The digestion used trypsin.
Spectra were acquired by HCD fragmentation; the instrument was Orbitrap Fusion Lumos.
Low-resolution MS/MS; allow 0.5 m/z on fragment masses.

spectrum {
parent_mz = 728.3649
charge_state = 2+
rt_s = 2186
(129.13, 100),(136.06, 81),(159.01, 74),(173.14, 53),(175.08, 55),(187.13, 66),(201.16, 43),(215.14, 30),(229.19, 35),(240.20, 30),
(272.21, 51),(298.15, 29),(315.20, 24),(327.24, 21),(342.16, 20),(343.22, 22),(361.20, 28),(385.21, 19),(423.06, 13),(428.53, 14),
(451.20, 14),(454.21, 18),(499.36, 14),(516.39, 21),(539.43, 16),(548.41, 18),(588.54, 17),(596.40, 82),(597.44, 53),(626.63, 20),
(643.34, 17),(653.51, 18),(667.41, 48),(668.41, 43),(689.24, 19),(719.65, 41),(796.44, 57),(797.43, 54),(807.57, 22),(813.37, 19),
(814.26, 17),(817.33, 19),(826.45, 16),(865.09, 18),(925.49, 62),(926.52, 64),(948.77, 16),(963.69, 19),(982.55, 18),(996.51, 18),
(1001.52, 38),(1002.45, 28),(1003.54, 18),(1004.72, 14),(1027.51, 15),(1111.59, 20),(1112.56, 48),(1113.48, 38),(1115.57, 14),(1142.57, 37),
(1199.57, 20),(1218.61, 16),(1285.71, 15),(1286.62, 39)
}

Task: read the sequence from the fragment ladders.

The 2+ precursor at m/z 728.3649 corresponds to a neutral mass of 1454.715 Da.

y series from the C-terminal end, starting value H2O + H+ (19.018):
y1 175.08: +156.06 = R
y2 272.21: +97.13 = P
y4 499.36: +227.15 = a gap that could be A + R, or K/Q + V, or L/I + N
y5 596.40: +97.04 = P
y6 667.41: +71.01 = A
y7 796.44: +129.03 = E
y8 925.49: +129.05 = E
y9 1111.59: +186.10 = W
y11 1285.71: +174.12 = a gap that could be A + C, or S + S
Final y -> MH+: 170.01 = a gap that could be A + V, or G + L/I

Partial sequence: [170.01][174.12]WEEAP[227.15]PR.

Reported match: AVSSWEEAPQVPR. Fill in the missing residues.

170.01: AV, 170.106 by calculation
174.12: SS, 174.064 by calculation
227.15: QV, 227.127 by calculation
Its calculated mass is 1454.715 Da, and the precursor gives 1454.715.

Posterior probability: 99%
Identified fragments: 159.01 [imm. W] | 175.08 [y1] | 240.20 [b3-H2O] | 272.21 [y2] | 327.24 [b4-H2O] | 499.36 [y4] | 596.40 [y5] | 643.34 [y11(2+)] | 667.41 [y6] | 719.65 [precursor-H2O(2+)] | 796.44 [y7] | 925.49 [y8] | 1111.59 [y9] | 1285.71 [y11]